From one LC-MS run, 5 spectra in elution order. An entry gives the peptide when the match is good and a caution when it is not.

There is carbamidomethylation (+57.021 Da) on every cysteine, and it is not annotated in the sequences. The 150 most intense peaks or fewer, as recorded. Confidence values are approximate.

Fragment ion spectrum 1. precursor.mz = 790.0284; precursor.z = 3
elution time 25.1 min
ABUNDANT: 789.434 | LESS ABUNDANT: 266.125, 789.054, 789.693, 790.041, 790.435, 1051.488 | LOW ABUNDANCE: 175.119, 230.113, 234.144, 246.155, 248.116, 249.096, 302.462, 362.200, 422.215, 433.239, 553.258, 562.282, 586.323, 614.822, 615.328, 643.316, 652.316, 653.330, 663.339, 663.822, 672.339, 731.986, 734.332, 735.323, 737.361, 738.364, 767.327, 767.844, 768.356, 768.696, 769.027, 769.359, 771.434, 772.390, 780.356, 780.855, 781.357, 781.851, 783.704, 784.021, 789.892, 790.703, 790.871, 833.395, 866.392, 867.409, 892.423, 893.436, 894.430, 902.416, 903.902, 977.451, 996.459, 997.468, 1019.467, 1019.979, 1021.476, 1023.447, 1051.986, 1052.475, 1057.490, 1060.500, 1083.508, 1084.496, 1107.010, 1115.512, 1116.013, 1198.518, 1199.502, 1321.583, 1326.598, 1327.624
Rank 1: not identified
Seems to contain ions of: HQGVMVGM[Oxidation]GQKDSYVGDEAQSK, charge 3, m/z 789.69; its peaks: 234.144 y2+; 266.125 b2+; 422.215 b4+; 433.239 y4+; 553.258 b5+; 562.282 y5+; 734.332 y7+; 833.395 y8+; 996.459 y9+; 1198.518 y11+

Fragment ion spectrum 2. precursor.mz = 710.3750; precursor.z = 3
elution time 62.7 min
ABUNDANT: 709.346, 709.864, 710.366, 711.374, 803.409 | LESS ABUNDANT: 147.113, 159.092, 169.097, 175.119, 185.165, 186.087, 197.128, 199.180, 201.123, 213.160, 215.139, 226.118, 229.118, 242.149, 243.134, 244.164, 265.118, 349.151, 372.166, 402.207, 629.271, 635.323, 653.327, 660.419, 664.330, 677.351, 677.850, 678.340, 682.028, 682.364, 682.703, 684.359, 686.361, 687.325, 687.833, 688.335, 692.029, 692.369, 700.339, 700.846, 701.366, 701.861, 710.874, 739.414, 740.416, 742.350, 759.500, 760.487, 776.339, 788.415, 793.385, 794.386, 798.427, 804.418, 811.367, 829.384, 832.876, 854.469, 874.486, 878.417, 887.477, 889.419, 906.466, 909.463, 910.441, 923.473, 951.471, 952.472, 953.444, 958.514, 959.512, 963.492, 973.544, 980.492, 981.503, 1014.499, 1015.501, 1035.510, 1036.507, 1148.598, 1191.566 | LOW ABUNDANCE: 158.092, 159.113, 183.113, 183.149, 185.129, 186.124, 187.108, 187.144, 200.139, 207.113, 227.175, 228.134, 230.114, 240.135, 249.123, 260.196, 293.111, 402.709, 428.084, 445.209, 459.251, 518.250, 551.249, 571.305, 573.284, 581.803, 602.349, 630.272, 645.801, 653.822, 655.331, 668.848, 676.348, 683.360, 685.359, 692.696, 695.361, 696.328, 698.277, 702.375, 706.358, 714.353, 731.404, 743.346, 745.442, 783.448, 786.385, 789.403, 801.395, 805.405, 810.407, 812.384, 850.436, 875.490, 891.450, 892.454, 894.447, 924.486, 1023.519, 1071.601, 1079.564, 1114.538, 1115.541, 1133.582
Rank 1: none found

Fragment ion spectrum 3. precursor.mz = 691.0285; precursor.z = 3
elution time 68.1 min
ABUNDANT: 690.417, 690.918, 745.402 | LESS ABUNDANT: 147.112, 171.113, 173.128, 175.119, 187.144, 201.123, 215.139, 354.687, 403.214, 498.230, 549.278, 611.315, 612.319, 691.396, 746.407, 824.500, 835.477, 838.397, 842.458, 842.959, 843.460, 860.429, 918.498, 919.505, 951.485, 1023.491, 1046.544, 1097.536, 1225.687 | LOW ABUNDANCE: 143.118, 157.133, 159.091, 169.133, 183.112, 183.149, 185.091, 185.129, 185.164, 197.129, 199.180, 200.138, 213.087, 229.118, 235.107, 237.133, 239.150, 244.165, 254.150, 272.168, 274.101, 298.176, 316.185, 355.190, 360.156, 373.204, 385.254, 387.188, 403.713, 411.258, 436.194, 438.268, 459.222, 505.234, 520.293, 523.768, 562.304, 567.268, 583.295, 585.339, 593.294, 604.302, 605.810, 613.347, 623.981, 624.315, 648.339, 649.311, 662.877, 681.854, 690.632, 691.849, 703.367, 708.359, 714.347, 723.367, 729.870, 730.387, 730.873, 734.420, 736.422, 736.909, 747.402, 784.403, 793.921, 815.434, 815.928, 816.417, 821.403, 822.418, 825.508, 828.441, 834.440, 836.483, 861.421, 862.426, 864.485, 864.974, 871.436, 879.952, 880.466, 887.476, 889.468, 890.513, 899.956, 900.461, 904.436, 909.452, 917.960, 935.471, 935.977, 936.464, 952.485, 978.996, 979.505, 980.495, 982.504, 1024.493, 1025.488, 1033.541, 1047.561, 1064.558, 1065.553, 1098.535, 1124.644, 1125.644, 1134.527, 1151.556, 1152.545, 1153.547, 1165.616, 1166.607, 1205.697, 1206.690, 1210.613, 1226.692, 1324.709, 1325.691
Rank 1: LAQEGLNSIVHFIGECRK
Confidence in the match: very likely
Modified residues: only the fixed ones; Elemental formula: C90H147N27O27S; Calculated mass: 2070.0680 Da; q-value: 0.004; Order not shown by the fragments: G5-L6, N7-V10, F12-I13, G14-R17
Peak labels: 147.112 y1+; 649.311 y5+; 909.452 y7+; 1046.544 y8+; 523.768 y8++; 730.387 y12++; 815.434 y14++; 879.952 y15++; 979.505 y17++; 185.129 b2+; 871.436 y15-NH3++; 935.471 y16-NH3++; 708.359 b7-H2O+; 703.367 b13-NH3++; 157.133 a2+; 935.977 y16-NH3++ isotope
Probable second peptide in the scan: ERPDLPPIQYDPVLCTR, charge 3, m/z 690.35; its peaks: 175.119 y1+; 498.230 b4+; 611.315 b5+; 745.402 y6+; 860.429 y7+; 1023.491 y8+; 1151.556 y9+

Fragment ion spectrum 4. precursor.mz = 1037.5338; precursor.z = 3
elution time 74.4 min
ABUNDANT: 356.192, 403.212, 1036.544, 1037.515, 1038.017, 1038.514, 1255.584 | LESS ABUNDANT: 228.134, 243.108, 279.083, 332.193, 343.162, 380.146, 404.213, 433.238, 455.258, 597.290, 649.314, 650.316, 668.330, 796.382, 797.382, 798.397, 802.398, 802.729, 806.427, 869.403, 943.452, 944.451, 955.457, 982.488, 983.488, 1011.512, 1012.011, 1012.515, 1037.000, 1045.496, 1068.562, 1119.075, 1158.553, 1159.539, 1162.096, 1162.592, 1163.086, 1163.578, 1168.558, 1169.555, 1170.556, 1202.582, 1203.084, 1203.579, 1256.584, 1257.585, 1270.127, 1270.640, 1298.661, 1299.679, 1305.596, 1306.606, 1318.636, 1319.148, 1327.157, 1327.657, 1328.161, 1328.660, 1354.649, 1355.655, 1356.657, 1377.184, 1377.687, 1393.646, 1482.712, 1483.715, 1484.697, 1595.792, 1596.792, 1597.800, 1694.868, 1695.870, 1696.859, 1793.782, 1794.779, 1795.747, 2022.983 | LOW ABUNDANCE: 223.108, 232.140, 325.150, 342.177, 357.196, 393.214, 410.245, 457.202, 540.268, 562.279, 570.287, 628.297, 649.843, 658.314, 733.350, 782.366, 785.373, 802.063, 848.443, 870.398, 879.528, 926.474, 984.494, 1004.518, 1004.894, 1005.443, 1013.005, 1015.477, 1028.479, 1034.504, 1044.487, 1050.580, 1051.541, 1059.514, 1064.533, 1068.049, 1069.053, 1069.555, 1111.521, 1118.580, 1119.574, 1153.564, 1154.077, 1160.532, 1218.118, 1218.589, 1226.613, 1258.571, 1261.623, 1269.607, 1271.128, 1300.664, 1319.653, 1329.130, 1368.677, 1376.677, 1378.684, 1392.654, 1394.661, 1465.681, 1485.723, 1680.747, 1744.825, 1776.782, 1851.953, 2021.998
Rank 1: no confident match

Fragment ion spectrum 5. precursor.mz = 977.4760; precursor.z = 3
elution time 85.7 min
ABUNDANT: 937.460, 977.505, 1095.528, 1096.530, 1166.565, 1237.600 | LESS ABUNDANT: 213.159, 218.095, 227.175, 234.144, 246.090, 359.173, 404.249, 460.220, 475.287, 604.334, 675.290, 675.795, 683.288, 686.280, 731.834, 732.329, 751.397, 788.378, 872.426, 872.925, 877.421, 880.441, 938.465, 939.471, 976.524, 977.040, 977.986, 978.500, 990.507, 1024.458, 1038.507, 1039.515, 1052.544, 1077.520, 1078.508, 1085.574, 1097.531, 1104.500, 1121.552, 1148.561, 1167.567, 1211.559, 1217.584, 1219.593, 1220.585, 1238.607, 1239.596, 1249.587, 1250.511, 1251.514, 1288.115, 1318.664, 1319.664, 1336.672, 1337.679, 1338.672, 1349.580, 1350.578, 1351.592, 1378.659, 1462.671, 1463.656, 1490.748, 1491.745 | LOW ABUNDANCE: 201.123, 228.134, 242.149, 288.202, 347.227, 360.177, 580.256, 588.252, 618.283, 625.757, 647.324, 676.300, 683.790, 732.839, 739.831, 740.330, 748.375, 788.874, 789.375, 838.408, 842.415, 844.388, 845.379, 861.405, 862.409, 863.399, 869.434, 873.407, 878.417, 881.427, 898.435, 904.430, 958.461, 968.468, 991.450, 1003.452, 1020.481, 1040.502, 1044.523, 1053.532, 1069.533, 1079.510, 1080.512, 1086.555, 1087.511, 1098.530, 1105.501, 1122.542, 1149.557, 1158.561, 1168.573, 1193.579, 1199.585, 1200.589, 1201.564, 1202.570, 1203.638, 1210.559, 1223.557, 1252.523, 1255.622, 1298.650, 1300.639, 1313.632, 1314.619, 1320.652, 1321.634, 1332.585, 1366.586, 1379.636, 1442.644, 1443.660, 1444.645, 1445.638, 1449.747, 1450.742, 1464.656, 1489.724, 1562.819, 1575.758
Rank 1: no reliable match

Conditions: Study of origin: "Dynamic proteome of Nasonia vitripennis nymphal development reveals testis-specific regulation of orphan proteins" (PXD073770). Species of origin: Nasonia vitripennis. Enzymatic digestion was performed using trypsin. These spectra were measured on Q Exactive HF.